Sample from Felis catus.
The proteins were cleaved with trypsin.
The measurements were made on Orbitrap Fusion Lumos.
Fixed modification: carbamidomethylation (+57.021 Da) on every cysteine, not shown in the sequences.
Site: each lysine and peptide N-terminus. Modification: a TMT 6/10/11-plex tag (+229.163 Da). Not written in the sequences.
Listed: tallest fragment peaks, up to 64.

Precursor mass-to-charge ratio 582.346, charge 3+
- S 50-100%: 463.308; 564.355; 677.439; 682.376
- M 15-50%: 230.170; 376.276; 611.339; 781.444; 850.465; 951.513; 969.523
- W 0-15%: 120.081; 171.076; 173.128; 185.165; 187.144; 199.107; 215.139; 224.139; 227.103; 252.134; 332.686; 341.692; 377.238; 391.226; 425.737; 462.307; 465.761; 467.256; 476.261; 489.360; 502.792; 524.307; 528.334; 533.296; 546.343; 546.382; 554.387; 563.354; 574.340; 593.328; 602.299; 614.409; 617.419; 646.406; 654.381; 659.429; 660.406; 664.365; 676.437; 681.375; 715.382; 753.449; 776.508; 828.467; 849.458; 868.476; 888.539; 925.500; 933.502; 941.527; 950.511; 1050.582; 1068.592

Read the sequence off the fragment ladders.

Neutral mass 1744.016 Da (precursor m/z 582.346, 3+).

Stepping through the y ions from the C-terminus, beginning from water plus a proton (19.018):
y1 376.276: +357.258 = K(+229.16)
y2 463.308: +87.032 = S
y3 564.355: +101.047 = T
y4 677.439: +113.084 = L/I
y5 776.508: +99.069 = V
Last y ion to MH+: 968.52 = an unresolved gap

b series, N-terminal residue first, counted from a proton (1.007):
b1 377.238: +376.231 = F with the terminal +229.16
b2 524.307: +147.069 = F
b3 611.339: +87.032 = S
b4 682.376: +71.037 = A
b5 781.444: +99.068 = V
b6 868.476: +87.032 = S
b7 969.523: +101.047 = T
b8 1068.592: +99.069 = V

The peptide comes out as FFSAVSTVLTSK, calculated mass 1744.018 Da. The masses do not tell L from I, so that choice is not read from the ladders.

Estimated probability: 99%
Assigned peaks:
* 120.081 = immonium F
* 187.144 = int LT-CO
* 215.139 = int LT
* 230.170 = tag ion
* 376.276 = y1
* 377.238 = b1
* 463.308 = y2
* 524.307 = b2
* 546.343 = y3-H2O
* 564.355 = y3
* 593.328 = b3-H2O
* 611.339 = b3
* 654.381 = a4
* 659.429 = y4-H2O
* 660.406 = y4-NH3
* 664.365 = b4-H2O
* 677.439 = y4
* 682.376 = b4
* 753.449 = a5
* 776.508 = y5
* 781.444 = b5
* 850.465 = b6-H2O
* 868.476 = b6
* 941.527 = a7
* 951.513 = b7-H2O
* 969.523 = b7
* 1050.582 = b8-H2O
* 1068.592 = b8